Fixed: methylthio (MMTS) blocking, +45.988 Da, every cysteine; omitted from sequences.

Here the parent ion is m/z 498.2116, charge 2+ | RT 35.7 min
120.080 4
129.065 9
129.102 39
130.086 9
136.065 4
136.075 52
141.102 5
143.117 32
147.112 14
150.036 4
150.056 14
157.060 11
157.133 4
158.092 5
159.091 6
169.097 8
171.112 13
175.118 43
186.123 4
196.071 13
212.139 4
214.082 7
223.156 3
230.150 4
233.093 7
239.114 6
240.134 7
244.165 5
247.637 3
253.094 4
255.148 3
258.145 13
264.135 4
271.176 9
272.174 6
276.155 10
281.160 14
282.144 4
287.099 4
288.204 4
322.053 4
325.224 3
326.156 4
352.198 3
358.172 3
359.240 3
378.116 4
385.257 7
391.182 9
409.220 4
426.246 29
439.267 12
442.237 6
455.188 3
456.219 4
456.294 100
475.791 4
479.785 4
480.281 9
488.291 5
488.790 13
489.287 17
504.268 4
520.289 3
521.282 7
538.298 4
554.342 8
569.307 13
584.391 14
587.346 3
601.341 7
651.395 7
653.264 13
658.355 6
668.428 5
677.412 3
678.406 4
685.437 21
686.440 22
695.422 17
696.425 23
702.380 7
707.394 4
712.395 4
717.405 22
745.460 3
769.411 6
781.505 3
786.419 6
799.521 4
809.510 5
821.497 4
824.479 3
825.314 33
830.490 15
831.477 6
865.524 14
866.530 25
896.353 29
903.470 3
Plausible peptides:
1) VAGDCLDEK | near certain
Modified residues: only the fixed ones; Formula: C39H66N10O16S2; Matched intensity: 21%; Bond coverage: 7 of 8; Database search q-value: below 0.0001; Protein: Leucine-rich repeat-containing protein 59 (Lrrc59, Q922Q8); Species: Mus musculus; Observed mass: 994.409 Da; Order not fixed by the main ion series: G3-D4
Peak assignments: 129.102 [y1-H2O], 130.086 [y1-NH3], 143.117 [a2], 147.112 [y1], 171.112 [b2], 258.145 [y2-H2O], 276.155 [y2], 391.182 [y3], 504.268 [y4], 653.264 [y5], 825.314 [y7], 896.353 [y8]

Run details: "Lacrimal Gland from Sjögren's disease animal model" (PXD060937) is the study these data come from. The sample under study is from Mus musculus. Sample details: material: lacrimal gland; strain: NOR/LtJ (NOD-derived); health: Sjögren's disease model (dry eye); time: 38 weeks of age; extract: urea lysate, S-Trap tryptic digest. The proteins had been digested by trypsin. Tandem mass spectra were obtained on Orbitrap Fusion ETD by means of HCD fragmentation.